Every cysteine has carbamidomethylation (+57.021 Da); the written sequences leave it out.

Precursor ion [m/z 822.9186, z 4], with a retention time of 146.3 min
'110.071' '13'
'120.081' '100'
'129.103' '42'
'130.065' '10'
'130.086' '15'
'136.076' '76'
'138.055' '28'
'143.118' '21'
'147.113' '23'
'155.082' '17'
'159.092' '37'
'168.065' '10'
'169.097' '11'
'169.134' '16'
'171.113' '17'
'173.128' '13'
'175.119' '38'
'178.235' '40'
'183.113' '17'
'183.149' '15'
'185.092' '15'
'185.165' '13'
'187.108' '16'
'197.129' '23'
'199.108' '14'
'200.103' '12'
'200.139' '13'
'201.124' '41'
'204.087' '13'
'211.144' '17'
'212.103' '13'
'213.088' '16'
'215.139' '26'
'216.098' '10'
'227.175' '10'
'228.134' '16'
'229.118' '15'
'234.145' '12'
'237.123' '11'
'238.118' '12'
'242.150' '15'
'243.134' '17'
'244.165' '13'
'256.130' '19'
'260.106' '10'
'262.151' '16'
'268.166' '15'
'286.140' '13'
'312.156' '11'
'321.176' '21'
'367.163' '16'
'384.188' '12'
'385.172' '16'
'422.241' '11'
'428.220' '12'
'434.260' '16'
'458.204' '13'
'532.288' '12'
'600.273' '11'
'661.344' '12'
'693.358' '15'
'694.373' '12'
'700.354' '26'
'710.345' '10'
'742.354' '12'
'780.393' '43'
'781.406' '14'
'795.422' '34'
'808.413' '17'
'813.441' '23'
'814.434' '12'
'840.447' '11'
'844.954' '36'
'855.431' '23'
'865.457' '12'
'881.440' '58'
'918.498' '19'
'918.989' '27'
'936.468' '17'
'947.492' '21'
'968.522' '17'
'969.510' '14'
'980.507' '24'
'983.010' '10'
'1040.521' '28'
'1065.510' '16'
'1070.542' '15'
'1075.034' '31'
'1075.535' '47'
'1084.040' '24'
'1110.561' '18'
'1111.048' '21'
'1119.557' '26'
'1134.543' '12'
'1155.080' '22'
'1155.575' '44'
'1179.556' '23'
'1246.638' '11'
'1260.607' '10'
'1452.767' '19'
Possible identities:
1) GSRPSAEGLLLEELHVFEDSAAVTSMQISSK: 99%
Formula: C141H230N38O50S; Share of listed intensity explained: 44%; Cleavages seen: 19 of 30; From protein: Semaphorin-3B (SEMA3B, Q13214); Taxon: Homo sapiens
Ions assigned: 110.071 (H immonium), 120.081 (F immonium), 129.103 (y1-H2O), 130.086 (y1-NH3), 147.113 (y1), 234.145 (y2), 238.118 (int. PSA-H2O), 242.150 (int. AAV), 256.130 (int. PSA), 321.176 (y3), 385.172 (int. PSAE), 428.220 (b9 2+), 434.260 (y4), 661.344 (b13-H2O 2+), 693.358 (y6), 742.354 (b8), 780.393 (y7), 795.422 (b15 2+), 844.954 (b16 2+), 855.431 (b9), 881.440 (y8), 918.498 (b17 2+), 968.522 (b10), 980.507 (y9), 983.010 (b18 2+), 1040.521 (b19 2+), 1075.034 (b20-H2O 2+), 1075.535 (b20-NH3 2+), 1084.040 (b20 2+), 1110.561 (b21-H2O 2+), 1111.048 (b21-NH3 2+), 1119.557 (b21 2+), 1155.080 (b22 2+), 1155.575 (b22 2+ iso1), 1452.767 (b14)

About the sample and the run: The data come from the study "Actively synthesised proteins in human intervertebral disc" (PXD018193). Organism(s): Homo sapiens. Conditions of this sample: material: nucleus pulposus; treatment: ex vivo explant culture with heavy arginine and lysine in hypoxia (1% oxygen); time: 7 days; medium: arginine- and lysine-free alpha-MEM with 10% dialysed FBS, Arg6 and Lys4. Protease for the digest: trypsin. Fragment spectra were generated by HCD and measured on Orbitrap Fusion Lumos.